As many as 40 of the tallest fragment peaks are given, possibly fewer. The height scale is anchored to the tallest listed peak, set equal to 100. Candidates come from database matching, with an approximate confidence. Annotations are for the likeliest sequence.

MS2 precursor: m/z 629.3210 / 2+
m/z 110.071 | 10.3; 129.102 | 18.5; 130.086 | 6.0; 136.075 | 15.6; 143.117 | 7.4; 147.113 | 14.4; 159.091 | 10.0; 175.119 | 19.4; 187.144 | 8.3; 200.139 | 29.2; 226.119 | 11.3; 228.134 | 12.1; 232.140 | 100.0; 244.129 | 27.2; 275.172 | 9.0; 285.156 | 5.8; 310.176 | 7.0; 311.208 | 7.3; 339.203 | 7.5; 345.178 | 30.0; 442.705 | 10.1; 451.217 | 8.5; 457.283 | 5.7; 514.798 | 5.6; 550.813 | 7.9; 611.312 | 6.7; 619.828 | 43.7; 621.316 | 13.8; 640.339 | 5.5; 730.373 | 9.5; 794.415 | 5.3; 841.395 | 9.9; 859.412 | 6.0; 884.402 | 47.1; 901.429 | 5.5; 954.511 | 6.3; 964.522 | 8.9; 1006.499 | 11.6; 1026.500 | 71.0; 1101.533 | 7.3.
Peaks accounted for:
175.119,y1
232.140,y2
345.178,y5++
901.429,y7
451.217,y7++
244.129,b3
1026.500,b9
884.402,y7-NH3
442.705,y7-NH3++
226.119,b3-H2O
339.203,b4-H2O
159.091,W immonium
Putative peptide: AATIPDRWDGR
Conf.: 0.99
Other candidates: none close
Modifications: none | Formula: C54H84N18O17 | Monoisotopic mass: 1256.6262 Da | Mass error: +1.0 ppm | Bond coverage: 5 of 10 | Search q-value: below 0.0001 | Measured neutral mass: 1256.627 Da | Stretches of unproven order: A1-T3, P5-D6, R7-D9

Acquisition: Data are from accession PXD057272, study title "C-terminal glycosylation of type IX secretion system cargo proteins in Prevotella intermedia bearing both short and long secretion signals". The sample was prepared from Prevotella intermedia ATCC 25611 = DSM 20706. Experimental condition: strain: ATCC 25611; medium: brain-heart infusion and tryptic soy broth with hemin, vitamin K and cysteine; time: 24 h growth. Enzyme used for proteolysis: trypsin. For these measurements the instrument was Orbitrap Fusion Lumos.